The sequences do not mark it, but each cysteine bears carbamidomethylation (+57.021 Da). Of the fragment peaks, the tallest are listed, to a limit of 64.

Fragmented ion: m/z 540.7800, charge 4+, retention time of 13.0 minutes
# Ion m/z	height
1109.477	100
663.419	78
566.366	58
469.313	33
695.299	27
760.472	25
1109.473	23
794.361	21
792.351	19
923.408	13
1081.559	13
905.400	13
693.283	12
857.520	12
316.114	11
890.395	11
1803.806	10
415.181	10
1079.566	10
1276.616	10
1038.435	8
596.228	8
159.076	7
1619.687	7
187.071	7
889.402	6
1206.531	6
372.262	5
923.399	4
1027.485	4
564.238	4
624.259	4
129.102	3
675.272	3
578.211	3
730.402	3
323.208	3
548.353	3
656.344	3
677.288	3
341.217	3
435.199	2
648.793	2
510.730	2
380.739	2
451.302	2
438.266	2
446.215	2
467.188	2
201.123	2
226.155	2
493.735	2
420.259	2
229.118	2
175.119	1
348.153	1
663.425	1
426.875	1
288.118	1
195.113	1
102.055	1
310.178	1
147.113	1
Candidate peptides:
* DAEVVEEEHAPPPPPPPPKK | firm
Modifications: none | Monoisotopic mass: 2159.0899 Da | Mass error: +0.5 ppm | Share of listed intensity explained: 48% | Backbone bonds with an ion: 13 of 19 | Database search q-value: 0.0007 | Source protein: Uncharacterized protein (CHLRE_06g304350v5, A8IN92) | Protein's organism: Chlamydomonas reinhardtii
Matched peaks: 102.055 is E immonium, 129.102 is y1-H2O, 147.113 is y1, 159.076 is a2, 187.071 is b2, 195.113 is internal PP, 201.123 is internal EV-CO, 226.155 is internal PK, 229.118 is internal EV, 288.118 is a3, 316.114 is b3, 323.208 is internal PPK, 372.262 is y3, 380.739 is y7 2+, 415.181 is b4, 420.259 is internal PPPK, 435.199 is internal EHAP, 451.302 is y4-H2O, 467.188 is internal EEHA, 469.313 is y4, 566.366 is y5, 663.419 is y6, 760.472 is y7, 857.520 is y8, 1038.435 is b9, 1109.473 is b10, 1206.531 is b11

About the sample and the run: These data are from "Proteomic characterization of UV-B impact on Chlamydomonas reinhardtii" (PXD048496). Sample: Chlamydomonas reinhardtii. Recorded for this sample: material: cells, membrane-enriched pellet; treatment: control (UV-B blocked); time: 16 h; medium: High Salt Medium. Protease used: trypsin. The mass spectrometer was Q Exactive HF.